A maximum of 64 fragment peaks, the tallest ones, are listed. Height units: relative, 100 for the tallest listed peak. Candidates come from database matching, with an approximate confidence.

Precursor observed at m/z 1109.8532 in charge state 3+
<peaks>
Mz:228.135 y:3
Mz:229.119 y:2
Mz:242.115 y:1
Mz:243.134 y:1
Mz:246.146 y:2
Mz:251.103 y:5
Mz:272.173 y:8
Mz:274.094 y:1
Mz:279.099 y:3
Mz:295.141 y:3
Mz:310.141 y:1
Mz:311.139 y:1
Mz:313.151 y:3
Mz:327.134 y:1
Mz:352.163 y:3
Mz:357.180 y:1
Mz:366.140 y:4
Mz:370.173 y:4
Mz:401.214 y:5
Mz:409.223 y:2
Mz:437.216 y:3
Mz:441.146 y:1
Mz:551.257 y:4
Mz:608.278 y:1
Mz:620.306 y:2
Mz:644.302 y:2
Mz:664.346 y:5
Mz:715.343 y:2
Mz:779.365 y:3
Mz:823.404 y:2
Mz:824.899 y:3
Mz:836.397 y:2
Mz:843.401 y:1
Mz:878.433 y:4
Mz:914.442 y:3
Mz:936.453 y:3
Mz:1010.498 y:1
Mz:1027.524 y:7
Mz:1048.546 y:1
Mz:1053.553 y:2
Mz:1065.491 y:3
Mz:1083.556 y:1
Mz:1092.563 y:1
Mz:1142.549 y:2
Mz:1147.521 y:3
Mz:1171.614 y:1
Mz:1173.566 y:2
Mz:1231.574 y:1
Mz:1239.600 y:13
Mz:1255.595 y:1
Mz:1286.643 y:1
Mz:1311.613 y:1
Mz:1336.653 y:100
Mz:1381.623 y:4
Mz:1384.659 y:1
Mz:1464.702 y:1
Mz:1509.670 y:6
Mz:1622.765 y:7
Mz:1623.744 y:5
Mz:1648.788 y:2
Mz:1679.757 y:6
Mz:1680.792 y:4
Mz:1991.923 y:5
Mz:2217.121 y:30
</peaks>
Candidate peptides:
1. DYLGDFIEH(cam)YAQLGPSQPPDLAQAQDEPR (confidence 40%)
2. DYLGD(cam)FIEHYAQLGPSQPPDLAQAQDEPR (confidence 20%)
3. DYLGDFIE(cam)HYAQLGPSQPPDLAQAQDEPR (confidence 10%)
The site of the modification is ambiguous.
Interpreted peaks (best match): 229.119 -> internal-DL, 242.115 -> internal-GPS, 243.134 -> internal-IE, 251.103 -> a2, 272.173 -> y2, 279.099 -> b2, 295.141 -> internal-PSQ-H2O, 310.141 -> internal-PPD, 313.151 -> internal-PSQ, 370.173 -> internal-GPSQ, 401.214 -> y3, 437.216 -> internal-IEH(cam), 620.306 -> y11++, 644.302 -> y5, 715.343 -> y6, 824.899 -> y15++, 843.401 -> y7, 914.442 -> y8, 1010.498 -> y9-NH3, 1027.524 -> y9, 1142.549 -> y10, 1147.521 -> b9, 1239.600 -> y11, 1336.653 -> y12, 1381.623 -> b11, 1464.702 -> y13, 1509.670 -> b12, 1622.765 -> b13, 1648.788 -> y15, 1679.757 -> b14, 1991.923 -> b17

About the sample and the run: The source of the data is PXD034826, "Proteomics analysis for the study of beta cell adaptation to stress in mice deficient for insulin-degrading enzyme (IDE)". This one is from Mus musculus. The protease here was trypsin. Mass spectrometer used: timsTOF. Where isotope peaks gave a fragment's charge, it was converted to its singly charged m/z.